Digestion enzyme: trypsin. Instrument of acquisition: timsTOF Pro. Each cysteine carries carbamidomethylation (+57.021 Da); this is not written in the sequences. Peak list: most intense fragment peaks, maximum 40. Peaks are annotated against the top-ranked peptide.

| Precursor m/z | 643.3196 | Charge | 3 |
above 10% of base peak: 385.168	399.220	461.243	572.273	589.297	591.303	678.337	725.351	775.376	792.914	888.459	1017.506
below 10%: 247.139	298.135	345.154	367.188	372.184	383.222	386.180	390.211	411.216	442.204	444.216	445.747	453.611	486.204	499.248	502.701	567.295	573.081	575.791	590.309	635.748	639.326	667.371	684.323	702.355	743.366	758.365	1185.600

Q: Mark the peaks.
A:
y3 390.211
y4 461.243
y5 589.297
y6 775.376
y7 888.459
y8 1017.506
y10 1185.600
b3 345.154
b4 442.204
b7 743.366
y4-NH3 444.216
y5-NH3 572.273
y6-NH3 758.365
b6-NH3 639.326
b7-H2O 725.351
int(PAE) 298.135
int(SPAE) 385.168
int(WQA) 386.180
int(PTLS) 399.220

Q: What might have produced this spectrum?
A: VNMPTLSPAELWQATNR 0.99

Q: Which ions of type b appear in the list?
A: b3, b4 and b7.